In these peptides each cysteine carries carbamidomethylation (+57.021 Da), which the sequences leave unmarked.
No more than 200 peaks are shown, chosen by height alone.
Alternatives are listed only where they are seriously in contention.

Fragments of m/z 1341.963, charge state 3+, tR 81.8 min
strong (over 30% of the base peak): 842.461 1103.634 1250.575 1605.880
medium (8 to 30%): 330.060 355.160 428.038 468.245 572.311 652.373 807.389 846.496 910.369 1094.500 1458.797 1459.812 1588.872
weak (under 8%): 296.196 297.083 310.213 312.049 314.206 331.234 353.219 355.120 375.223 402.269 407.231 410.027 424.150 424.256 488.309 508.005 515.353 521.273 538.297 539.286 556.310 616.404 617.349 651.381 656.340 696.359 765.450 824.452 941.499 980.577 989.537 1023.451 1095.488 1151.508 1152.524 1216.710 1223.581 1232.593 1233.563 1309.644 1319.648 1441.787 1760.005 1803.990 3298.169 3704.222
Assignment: DTPSGHWEIAGVPVLFDWGYFSDQENSFPQELLDK
Confidence in the match: 0.90
Mods: none | Calculated monoisotopic mass: 4022.8639 Da | Cleavages seen: 11 of 34 | Precursor neutral mass: 4022.867 Da
Fragment assignments: 375.223 (y3), 488.309 (y4), 617.349 (y5), 842.461 (y7), 989.537 (y8), 1319.648 (y11), 910.369 (b8), 1023.451 (b9), 1094.500 (b10), 1151.508 (b11), 1250.575 (b12), 824.452 (y7-H2O), 296.196 (int. VPV), 310.213 (int. PVL), 353.219 (int. GVPV), 355.160 (int. PQE), 468.245 (int. PQEL), 572.311 (int. PVLFD), 696.359 (int. PQELLD)

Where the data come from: The proteins were cleaved with trypsin.